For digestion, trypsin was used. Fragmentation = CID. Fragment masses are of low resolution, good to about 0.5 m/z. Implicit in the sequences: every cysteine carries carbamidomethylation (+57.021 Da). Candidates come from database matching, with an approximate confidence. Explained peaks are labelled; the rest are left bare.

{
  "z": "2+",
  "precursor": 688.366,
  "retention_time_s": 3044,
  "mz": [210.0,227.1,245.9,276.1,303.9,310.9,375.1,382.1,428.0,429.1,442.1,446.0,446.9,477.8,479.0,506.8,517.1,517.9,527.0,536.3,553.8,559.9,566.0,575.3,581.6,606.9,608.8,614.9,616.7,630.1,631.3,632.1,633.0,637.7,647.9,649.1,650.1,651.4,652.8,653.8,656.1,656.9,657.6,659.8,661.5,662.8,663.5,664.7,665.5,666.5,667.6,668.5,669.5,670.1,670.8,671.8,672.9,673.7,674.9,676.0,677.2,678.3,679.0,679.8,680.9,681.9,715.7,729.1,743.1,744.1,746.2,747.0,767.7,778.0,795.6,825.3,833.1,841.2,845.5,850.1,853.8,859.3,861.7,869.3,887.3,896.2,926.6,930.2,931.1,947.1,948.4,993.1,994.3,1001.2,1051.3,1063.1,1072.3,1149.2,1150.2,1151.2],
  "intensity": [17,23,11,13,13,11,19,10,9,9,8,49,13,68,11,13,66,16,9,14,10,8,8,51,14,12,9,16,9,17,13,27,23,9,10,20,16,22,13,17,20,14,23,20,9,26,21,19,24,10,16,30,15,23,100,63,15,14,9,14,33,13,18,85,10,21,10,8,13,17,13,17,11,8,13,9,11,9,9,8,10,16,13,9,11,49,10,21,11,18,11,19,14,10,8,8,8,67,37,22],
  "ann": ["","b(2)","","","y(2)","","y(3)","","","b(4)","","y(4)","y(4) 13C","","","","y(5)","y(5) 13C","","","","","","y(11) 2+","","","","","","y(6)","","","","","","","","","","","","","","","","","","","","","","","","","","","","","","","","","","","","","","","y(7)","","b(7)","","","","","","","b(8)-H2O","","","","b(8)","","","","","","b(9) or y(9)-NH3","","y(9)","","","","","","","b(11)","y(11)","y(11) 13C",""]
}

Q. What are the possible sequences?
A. IISDGM[Oxidation]LLAAAER
Conf.: 99%

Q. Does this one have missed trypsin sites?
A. None present.